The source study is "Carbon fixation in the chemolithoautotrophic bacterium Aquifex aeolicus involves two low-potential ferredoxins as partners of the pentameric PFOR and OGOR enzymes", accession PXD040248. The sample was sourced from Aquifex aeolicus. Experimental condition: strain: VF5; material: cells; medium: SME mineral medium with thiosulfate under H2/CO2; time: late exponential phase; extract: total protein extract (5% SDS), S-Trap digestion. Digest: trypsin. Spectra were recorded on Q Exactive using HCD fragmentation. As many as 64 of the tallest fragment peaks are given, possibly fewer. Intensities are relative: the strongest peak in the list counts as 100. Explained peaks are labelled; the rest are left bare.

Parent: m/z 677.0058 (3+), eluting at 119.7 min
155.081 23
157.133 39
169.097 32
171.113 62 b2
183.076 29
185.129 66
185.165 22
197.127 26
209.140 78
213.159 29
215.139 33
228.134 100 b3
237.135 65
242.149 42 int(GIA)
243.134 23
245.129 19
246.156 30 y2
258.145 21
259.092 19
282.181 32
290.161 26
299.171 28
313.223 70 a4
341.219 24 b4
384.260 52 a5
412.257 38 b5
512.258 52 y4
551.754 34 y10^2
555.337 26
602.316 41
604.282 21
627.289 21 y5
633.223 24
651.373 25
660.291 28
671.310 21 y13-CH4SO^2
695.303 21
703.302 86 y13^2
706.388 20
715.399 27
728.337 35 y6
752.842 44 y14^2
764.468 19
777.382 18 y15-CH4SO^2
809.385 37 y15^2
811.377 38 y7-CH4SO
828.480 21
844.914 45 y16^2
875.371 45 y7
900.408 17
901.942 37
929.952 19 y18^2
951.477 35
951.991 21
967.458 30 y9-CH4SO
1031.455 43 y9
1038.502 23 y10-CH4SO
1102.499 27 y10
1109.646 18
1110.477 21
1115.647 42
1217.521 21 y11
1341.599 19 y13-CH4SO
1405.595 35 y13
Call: GLGIAIVSTDAGVM(ox)TDHEAR, probability 0.99
Modifications: oxidation on M14 | Molecular formula: C84H141N25O31S | Monoisotopic mass: 2027.9946 Da | Precursor error: +0.5 ppm | Intensity explained: 51% | Bonds covered: 14 of 19 | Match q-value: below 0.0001 | Protein match: Small ribosomal subunit protein uS8 (rpsH, O67566)